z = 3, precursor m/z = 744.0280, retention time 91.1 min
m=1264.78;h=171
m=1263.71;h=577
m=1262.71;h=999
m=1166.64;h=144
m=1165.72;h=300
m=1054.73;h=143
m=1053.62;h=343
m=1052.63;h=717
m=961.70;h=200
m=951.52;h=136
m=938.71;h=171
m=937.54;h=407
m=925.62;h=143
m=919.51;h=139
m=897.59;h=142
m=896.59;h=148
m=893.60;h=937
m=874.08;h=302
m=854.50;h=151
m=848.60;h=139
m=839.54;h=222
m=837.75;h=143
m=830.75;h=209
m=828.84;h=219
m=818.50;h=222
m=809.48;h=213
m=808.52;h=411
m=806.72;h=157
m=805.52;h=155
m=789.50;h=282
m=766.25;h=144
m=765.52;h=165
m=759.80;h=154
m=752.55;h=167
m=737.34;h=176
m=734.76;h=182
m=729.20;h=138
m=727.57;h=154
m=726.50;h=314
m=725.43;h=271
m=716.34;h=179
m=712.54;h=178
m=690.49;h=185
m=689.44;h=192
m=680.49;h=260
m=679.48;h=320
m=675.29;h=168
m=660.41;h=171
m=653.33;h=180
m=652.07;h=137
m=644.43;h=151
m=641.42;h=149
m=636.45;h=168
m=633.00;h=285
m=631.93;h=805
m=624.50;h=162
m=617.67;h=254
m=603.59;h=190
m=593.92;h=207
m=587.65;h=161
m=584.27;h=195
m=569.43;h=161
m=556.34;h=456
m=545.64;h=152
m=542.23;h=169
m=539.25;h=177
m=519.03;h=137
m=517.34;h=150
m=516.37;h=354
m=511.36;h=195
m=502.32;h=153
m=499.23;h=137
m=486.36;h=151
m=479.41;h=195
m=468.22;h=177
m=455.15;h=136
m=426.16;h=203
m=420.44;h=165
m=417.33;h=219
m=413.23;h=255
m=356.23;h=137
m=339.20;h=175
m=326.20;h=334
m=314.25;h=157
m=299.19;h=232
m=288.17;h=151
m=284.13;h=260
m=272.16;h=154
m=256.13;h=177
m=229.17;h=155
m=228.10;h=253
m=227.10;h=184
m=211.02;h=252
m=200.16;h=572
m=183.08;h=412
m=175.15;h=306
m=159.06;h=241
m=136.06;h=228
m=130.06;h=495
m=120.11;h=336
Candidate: NLAADAPWEPLDEEYVEIR
Certainty: 99%
Formula: C100H148N24O34
Calculated monoisotopic mass: 2229.0590 Da
Precursor error: +1.4 ppm
Bond coverage: 14 of 18
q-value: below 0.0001
Identified fragments: 175.15: y_1; 288.17: y_2; 417.33: y_3; 516.37: y_4; 679.48: y_5; 808.52: y_6; 937.54: y_7; 1052.63: y_8; 1165.72: y_9; 1262.71: y_10; 631.93: y_10++; 789.50: y_12++; 299.19: b_3; 556.34: b_6; 653.33: b_7; 839.54: b_8; 919.51: y_7-H2O; 200.16: a_2; 136.06: immonium Y; 159.06: immonium W; 517.34: y_4 M+1; 809.48: y_6 M+1; 938.71: y_7 M+1; 1053.62: y_8 M+1; 1166.64: y_9 M+1; 1263.71: y_10 M+1

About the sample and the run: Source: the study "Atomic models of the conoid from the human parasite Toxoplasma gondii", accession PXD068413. Source species: Toxoplasma gondii. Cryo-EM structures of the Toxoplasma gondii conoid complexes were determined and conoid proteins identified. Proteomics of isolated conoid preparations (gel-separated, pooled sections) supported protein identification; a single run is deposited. Enzyme used for proteolysis: trypsin. Instrument used: Orbitrap Eclipse. MS2 resolution: low (0.5 m/z tolerance).